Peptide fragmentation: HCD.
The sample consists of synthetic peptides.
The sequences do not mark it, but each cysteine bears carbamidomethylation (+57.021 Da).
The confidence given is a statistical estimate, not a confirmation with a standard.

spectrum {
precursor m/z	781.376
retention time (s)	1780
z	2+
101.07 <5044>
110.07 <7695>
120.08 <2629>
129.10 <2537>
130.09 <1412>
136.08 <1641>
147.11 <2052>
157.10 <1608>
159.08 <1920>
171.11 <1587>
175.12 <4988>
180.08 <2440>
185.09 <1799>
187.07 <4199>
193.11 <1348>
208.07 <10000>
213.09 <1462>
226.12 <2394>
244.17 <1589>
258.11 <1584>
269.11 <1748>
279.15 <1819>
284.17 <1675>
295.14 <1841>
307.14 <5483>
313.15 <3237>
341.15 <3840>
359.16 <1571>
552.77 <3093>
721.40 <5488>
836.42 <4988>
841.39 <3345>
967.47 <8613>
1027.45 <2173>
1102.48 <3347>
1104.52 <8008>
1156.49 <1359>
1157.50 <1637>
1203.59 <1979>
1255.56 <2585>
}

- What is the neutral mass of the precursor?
  Applying (m/z − 1.00728) × 2 yields 1560.737 Da.

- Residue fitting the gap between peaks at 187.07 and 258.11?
  Gap of 71.04 observed, consistent with residue mass 71.04 for alanine (A).

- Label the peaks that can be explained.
  101.07 is Imm-Q; 110.07 is Imm-H; 120.08 is Imm-F; 159.08 is a2+; 171.11 is internal-VA; 175.12 is y1+; 187.07 is b2+; 258.11 is b3+; 269.11 is internal-HM; 341.15 is b4-H2O+; 359.16 is b4+; 552.77 is y9++; 721.40 is y6+; 836.42 is y7+; 967.47 is y8+; 1104.52 is y9+; 1203.59 is y10+

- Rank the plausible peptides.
  GEATVHMDTFQVAR - 0.99

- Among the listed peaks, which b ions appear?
  b2, b3 and b4.

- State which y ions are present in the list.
  y1, y6, y7, y8, y9 and y10.

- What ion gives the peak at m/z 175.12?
  The peak at m/z 175.12 is y1+: the last residue (R), charge 1+.